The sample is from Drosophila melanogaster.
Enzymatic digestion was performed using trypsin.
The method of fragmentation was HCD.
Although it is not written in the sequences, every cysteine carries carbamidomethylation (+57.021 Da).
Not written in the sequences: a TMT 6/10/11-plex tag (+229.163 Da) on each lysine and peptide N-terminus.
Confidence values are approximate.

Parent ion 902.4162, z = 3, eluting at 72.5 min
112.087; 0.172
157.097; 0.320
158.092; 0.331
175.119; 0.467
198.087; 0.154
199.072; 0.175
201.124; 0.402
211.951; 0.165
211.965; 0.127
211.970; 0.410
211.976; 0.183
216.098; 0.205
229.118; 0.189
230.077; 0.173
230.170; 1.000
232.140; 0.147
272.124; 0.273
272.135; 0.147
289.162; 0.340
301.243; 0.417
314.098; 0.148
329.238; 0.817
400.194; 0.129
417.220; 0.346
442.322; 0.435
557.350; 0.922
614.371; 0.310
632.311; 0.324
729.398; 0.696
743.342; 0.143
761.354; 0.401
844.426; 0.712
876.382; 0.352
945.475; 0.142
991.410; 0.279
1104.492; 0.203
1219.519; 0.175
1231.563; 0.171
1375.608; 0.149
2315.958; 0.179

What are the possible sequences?
VLDGDDTNDGVGVDLDDESQGAGGR
Confidence: 0.99

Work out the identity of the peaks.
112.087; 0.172 imm. R-NH3
157.097; 0.320 internal-GV
158.092; 0.331 y1-NH3
175.119; 0.467 y1
198.087; 0.154 internal-TN-H2O
199.072; 0.175 unassigned
201.124; 0.402 internal-LD-CO
211.951; 0.165 unassigned
211.965; 0.127 unassigned
211.970; 0.410 unassigned
211.976; 0.183 unassigned
216.098; 0.205 internal-TN
229.118; 0.189 internal-LD
230.077; 0.173 internal-ND
230.170; 1.000 intact tag
232.140; 0.147 y2
272.124; 0.273 internal-DGV
272.135; 0.147 y3-NH3
289.162; 0.340 y3
301.243; 0.417 a1
314.098; 0.148 unassigned
329.238; 0.817 b1
400.194; 0.129 y5-NH3
417.220; 0.346 y5
442.322; 0.435 b2
557.350; 0.922 b3
614.371; 0.310 b4
632.311; 0.324 y7
729.398; 0.696 b5
743.342; 0.143 y8-H2O
761.354; 0.401 y8
844.426; 0.712 b6
876.382; 0.352 y9
945.475; 0.142 b7
991.410; 0.279 y10
1104.492; 0.203 y11
1219.519; 0.175 y12
1231.563; 0.171 b10
1375.608; 0.149 y14
2315.958; 0.179 unassigned

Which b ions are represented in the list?
b1, b2, b3, b4, b5, b6, b7 and b10.

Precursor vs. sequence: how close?
With a calculated m/z of 902.4160, the error comes to +0.2 ppm.

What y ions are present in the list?
y1, y2, y3, y5, y7, y8, y9, y10, y11, y12 and y14.

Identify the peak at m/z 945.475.
The peak at m/z 945.475 is assigned to b7, which represents the first 7 residues (VLDGDDT), charge 1+.